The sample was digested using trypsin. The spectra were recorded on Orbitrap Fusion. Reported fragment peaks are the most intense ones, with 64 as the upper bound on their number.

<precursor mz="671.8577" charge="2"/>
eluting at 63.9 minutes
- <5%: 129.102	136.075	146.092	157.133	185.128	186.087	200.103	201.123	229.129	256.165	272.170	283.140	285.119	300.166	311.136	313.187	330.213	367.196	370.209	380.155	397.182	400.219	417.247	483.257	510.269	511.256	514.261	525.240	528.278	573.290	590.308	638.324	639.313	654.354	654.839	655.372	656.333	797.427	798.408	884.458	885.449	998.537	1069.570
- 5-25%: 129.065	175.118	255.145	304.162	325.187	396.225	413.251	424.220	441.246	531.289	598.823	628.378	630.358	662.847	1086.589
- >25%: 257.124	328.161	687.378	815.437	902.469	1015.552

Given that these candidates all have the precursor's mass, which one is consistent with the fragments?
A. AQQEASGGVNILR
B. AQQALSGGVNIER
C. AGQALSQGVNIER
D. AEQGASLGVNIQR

AGQALSQGVNIER, choice C. Matches among the b and y ions: 4 for A, 10 for B, 16 for C and 1 for D.

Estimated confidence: 0.99
Peaks accounted for: y1 175.12; y2 304.16; y3 417.25; y4 531.29; y5 630.36; y6 687.38; y7 815.44; y8 902.47; y9 1015.55; y10 1086.59; b2 129.07; b3 257.12; b4 328.16; b5 441.25; b6 528.28; b7 656.33; y3-NH3 400.22; y4-NH3 514.26; y7-H2O 797.43; y7-NH3 798.41; y8-H2O 884.46; y8-NH3 885.45; y10-NH3 1069.57; y11-H2O^2+ 598.82; b4-NH3 311.14; b5-NH3 424.22; b6-H2O 510.27; b6-NH3 511.26; b7-H2O 638.32; b7-NH3 639.31; a3 229.13; a4 300.17; a5 413.25; prec-H2O^2+ 662.85; int. AL-CO 157.13; int. AL 185.13; int. GQ 186.09; int. QA 200.10; int. LS 201.12; int. QAL 313.19; int. GQAL 370.21